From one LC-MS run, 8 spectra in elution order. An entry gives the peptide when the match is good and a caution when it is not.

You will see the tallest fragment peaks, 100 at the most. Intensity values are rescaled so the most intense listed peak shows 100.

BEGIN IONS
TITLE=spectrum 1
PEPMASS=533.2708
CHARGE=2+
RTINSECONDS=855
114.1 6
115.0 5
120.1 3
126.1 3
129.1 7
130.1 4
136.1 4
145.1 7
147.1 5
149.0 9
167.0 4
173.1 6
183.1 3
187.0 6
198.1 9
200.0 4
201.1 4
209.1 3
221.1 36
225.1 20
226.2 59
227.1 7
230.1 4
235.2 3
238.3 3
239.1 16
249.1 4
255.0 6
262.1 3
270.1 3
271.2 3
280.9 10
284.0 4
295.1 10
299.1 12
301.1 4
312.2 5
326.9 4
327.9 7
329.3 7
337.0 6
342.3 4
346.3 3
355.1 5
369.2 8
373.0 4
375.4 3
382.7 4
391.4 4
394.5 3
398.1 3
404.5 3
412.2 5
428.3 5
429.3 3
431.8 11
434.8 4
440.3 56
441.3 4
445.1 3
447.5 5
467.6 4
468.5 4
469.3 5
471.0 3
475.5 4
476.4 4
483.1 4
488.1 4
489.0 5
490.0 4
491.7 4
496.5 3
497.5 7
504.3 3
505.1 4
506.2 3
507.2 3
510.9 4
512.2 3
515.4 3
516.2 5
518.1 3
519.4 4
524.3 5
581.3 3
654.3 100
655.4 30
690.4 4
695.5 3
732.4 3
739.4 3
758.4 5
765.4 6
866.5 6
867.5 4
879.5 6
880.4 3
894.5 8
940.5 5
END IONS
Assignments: -
Plausible peptides: not identified
Precursor neutral mass: 1064.527 Da

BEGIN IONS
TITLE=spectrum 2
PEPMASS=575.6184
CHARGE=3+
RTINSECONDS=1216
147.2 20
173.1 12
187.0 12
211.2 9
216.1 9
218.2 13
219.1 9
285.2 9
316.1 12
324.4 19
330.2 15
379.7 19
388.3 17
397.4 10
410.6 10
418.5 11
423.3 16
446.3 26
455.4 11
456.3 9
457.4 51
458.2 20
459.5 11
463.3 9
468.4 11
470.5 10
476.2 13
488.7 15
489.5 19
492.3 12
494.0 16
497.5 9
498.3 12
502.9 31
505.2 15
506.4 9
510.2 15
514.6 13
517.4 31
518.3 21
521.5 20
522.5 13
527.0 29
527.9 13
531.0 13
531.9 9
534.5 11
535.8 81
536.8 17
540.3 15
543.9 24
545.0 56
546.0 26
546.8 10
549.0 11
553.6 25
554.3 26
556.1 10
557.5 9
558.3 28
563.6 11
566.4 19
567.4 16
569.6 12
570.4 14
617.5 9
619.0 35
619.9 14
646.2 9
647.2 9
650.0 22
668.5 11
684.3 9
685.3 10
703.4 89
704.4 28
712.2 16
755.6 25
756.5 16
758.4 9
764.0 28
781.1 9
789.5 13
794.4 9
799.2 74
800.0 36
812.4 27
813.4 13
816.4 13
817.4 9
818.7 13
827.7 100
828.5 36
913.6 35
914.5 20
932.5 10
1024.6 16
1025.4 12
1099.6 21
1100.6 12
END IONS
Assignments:
147.2 y1 +K
218.2 y2 +A
388.3 y4 +GL
517.4 y5 +E
703.4 y7 +GE
816.4 y8 +L
913.6 y9 +P
457.4 y9^2
1099.6 y11 +GE
619.0 y12^2 +H
668.5 y13^2 +V
712.2 y14^2 +S
755.6 y15^2 +S
799.2 y16^2 +S
827.7 y17^2 +G
216.1 b3 +AGS
812.4 b9
455.4 b10^2 +P
540.3 b12^2 +LG
285.2 b4-H2O
794.4 b9-H2O
502.9 b11-H2O^2
704.4 y7 iso1
813.4 b9 iso1
914.5 y9 iso1
1100.6 y11 iso1
Plausible peptides:
1. AGSSSVHGEPLGEEGLAK: very high, 99%
Molecular formula: C72H117N21O28
Bonds covered: 15 of 17
Organism: Ruminiclostridium cellulolyticum
Precursor neutral mass: 1723.833 Da

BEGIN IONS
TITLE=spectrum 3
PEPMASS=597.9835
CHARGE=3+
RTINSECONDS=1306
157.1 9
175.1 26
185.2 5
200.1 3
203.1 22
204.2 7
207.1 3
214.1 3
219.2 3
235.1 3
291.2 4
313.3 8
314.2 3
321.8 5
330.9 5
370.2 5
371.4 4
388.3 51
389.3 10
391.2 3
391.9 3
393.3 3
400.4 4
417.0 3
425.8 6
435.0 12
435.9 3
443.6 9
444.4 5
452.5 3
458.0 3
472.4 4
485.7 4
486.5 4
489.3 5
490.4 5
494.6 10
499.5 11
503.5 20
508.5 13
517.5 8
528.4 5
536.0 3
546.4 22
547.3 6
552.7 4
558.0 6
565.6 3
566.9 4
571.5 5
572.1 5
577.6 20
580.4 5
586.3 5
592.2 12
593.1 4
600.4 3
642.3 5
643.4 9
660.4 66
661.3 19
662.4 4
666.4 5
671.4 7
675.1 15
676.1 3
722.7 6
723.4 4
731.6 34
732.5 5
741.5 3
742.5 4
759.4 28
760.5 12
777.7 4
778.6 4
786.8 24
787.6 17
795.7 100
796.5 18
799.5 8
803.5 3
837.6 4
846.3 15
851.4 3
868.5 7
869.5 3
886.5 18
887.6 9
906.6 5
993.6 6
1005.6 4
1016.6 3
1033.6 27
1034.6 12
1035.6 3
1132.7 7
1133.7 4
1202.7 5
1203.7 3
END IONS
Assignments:
291.2 y3 +SGK
388.3 y4 +P
489.3 y5 +T
546.4 y6 +G
660.4 y7 +N
759.4 y8 +V
906.6 y9 +F
993.6 y10 +S
675.1 y13^2 +RAQ
731.6 y14^2 +L
795.7 y15^2 +Q
846.3 y16^2 +T
203.1 b2 +TT
600.4 b5 +QLR
671.4 b6 +A
799.5 b7 +Q
886.5 b8 +S
443.6 b8^2
1033.6 b9 +F
517.5 b9^2
1132.7 b10 +V
566.9 b10^2
370.2 y4-H2O
528.4 y6-H2O
642.3 y7-H2O
185.2 b2-H2O
868.5 b8-H2O
435.0 b8-H2O^2
508.5 b9-H2O^2
175.1 a2
643.4 y7-NH3 or b12-H2O^2
592.2 precursor-H2O^3
389.3 y4 iso1
547.3 y6 iso1
661.3 y7 iso1
760.5 y8 iso1
887.6 b8 iso1
1034.6 b9 iso1
1133.7 b10 iso1
Plausible peptides:
1. TTQLRAQSFVNGTPSGK: very high, 99%
Molecular formula: C76H126N24O26
Bonds covered: 14 of 16
Organism: Ruminiclostridium cellulolyticum
Precursor neutral mass: 1790.929 Da

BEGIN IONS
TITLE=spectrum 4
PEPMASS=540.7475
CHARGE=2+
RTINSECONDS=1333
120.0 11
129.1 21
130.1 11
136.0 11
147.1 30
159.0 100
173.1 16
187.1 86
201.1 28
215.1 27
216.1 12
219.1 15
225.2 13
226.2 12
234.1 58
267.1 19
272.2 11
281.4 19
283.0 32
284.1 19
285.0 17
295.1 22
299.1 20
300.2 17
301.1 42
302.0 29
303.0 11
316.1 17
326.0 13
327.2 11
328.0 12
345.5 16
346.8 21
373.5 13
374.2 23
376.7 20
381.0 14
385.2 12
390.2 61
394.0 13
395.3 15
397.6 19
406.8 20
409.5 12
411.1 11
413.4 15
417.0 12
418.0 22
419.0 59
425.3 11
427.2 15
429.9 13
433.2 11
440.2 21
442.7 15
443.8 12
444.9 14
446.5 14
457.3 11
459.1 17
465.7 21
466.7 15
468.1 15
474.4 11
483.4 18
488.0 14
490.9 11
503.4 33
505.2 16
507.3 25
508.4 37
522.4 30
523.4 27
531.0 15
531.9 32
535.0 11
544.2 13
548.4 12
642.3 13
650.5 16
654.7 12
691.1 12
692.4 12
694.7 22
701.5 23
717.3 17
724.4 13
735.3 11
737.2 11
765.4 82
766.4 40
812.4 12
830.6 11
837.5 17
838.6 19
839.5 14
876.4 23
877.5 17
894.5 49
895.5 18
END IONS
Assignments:
147.1 y1 +K
234.1 y2 +S
390.2 y4 +GV
503.4 y5 +L
650.5 y6 +M[+15.9949]
765.4 y7 +D
894.5 y8 +E
187.1 b2 +DA
316.1 b3 +E
159.0 a2
531.9 precursor-H2O^2
766.4 y7 iso1
895.5 y8 iso1
Plausible peptides:
1. DAEDM[+15.9949]LGVSK: very high, 99%
Molecular formula: C43H73N11O19S
Bonds covered: 7 of 9
Organism: Ruminiclostridium cellulolyticum
Precursor neutral mass: 1079.480 Da

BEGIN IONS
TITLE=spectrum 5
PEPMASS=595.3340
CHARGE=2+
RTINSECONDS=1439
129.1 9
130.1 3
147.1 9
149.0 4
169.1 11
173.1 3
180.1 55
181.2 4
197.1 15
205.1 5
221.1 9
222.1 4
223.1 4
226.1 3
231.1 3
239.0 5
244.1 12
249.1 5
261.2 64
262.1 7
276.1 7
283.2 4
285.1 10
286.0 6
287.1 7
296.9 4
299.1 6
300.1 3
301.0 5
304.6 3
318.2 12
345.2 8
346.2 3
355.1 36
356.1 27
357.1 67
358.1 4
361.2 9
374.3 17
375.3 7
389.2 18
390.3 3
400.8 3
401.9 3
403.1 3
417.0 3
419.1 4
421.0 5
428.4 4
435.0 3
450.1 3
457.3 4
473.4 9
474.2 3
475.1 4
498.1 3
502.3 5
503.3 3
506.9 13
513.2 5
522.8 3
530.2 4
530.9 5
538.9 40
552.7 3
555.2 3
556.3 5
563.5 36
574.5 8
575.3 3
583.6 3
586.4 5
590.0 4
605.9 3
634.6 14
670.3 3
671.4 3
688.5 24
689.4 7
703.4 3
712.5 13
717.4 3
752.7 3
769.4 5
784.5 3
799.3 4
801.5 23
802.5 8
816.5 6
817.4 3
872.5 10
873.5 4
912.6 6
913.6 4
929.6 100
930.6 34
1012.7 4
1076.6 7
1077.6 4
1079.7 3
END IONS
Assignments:
147.1 y1 +K
374.3 y3 +IN
473.4 y4 +V
574.5 y5 +T
688.5 y6 +N
801.5 y7 +I
872.5 y8 +A
929.6 y9 +G
1076.6 y10 +M[+15.9949]
538.9 y10^2
318.2 b3 +LM[+15.9949]G
389.2 b4 +A
502.3 b5 +I
717.4 b7 +NT
816.5 b8 +V
129.1 y1-H2O
556.3 y5-H2O
784.5 y7-NH3
361.2 a4
244.1 y2-NH3 or b2-NH3
261.2 y2 or b2
390.3 b4 iso1
474.2 y4 iso1
575.3 y5 iso1
802.5 y7 iso1
817.4 b8 iso1
873.5 y8 iso1
930.6 y9 iso1
1077.6 y10 iso1
Plausible peptides:
1. LM[+15.9949]GAINTVINK: very high, 99%
Molecular formula: C51H92N14O16S
Bonds covered: 9 of 10
Organism: Ruminiclostridium cellulolyticum
Precursor neutral mass: 1188.653 Da

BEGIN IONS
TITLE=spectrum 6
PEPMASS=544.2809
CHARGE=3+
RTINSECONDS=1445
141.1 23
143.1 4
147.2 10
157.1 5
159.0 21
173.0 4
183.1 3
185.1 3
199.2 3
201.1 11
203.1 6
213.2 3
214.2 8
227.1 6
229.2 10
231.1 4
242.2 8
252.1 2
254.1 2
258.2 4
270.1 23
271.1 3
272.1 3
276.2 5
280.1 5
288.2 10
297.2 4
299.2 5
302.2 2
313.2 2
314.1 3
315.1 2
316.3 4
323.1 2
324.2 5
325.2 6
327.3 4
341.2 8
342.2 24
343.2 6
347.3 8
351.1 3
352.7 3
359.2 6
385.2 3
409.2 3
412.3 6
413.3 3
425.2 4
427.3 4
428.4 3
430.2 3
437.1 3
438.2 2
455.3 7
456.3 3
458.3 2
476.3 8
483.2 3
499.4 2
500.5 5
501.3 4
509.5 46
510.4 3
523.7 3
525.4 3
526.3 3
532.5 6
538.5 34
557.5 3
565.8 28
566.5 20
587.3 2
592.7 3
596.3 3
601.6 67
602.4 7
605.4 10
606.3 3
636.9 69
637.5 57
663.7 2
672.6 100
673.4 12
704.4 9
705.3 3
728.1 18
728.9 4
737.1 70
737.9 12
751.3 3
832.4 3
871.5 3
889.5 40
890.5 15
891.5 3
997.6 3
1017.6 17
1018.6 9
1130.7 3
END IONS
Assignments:
147.2 y1 +K
276.2 y2 +E
347.3 y3 +A
476.3 y4 +E
605.4 y5 +E
704.4 y6 +V
832.4 y7 +Q
889.5 y8 +G
1017.6 y9 +K
509.5 y9^2
1130.7 y10 +I
565.8 y10^2
601.6 y11^2 +A
636.9 y12^2 +A
672.6 y13^2 +A
737.1 y14^2 +E
159.0 b2 +GT
288.2 b3 +E
359.2 b4 +A
430.2 b5 +A
258.2 y2-H2O
458.3 y4-H2O
587.3 y5-H2O
728.1 y14-H2O^2
141.1 b2-H2O
270.1 b3-H2O
341.2 b4-H2O
342.2 b4-NH3
412.3 b5-H2O
596.3 b7-H2O
538.5 precursor-H2O^3
606.3 y5 iso1
705.3 y6 iso1
890.5 y8 iso1
1018.6 y9 iso1
Plausible peptides:
1. GTEAAAIKGQVEEAEK: very high, 99%
Molecular formula: C68H115N19O27
Bonds covered: 14 of 15
Organism: Ruminiclostridium cellulolyticum
Precursor neutral mass: 1629.821 Da

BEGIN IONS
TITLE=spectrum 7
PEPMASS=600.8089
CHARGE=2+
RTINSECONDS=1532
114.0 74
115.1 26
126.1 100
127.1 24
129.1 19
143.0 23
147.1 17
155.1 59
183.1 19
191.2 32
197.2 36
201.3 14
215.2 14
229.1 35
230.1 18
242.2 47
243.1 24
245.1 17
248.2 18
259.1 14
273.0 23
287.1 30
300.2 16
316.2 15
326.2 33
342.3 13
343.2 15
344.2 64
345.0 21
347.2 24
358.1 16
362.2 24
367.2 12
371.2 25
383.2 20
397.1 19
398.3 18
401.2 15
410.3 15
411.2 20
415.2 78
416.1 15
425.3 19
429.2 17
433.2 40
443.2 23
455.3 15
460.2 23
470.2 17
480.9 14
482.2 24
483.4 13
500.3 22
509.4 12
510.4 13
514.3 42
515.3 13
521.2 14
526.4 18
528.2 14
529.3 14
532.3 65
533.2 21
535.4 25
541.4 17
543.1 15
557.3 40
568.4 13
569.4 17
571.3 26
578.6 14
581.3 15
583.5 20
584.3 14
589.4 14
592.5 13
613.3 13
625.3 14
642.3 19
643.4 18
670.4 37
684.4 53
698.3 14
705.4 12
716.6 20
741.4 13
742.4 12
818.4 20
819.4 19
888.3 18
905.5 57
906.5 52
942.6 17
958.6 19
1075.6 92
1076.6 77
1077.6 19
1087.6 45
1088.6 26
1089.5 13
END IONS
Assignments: -
Plausible peptides: not identified
Precursor neutral mass: 1199.603 Da

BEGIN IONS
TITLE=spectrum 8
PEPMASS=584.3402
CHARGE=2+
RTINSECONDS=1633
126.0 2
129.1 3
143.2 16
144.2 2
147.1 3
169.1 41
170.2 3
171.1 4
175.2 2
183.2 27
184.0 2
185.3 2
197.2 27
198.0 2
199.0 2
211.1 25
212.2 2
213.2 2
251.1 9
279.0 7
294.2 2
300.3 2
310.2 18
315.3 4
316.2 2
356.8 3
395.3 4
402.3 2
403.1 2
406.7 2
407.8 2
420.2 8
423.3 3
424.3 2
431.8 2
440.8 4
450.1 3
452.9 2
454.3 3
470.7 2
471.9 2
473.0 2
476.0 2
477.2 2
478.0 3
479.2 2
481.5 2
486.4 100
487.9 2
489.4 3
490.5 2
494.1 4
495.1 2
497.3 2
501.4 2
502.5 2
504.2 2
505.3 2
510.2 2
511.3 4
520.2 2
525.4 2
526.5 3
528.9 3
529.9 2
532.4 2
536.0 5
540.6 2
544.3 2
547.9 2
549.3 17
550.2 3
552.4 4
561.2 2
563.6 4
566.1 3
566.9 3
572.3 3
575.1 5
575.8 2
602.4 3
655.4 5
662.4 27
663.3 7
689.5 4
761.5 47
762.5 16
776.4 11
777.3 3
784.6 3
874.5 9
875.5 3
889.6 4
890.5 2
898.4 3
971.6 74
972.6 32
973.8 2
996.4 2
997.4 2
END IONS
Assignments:
175.2 y1 +R
420.2 y4 +STG
549.3 y5 +E
662.4 y6 +I
761.5 y7 +V
874.5 y8 +I
971.6 y9 +P
486.4 y9^2
197.2 b2 +PV
294.2 b3 +P
402.3 y4-H2O
169.1 a2
550.2 y5 iso1
663.3 y6 iso1
762.5 y7 iso1
875.5 y8 iso1
972.6 y9 iso1
Plausible peptides:
1. PVPIVIESTGR: very high, 99%
Molecular formula: C52H90N14O16
Bonds covered: 7 of 10
Organism: Nitratidesulfovibrio vulgaris
Precursor neutral mass: 1166.666 Da

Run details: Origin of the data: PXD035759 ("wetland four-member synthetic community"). Proteins were proteolysed with trypsin. Spectra were recorded on LTQ Orbitrap Elite using HCD fragmentation. MS2 resolution: low (0.5 m/z tolerance).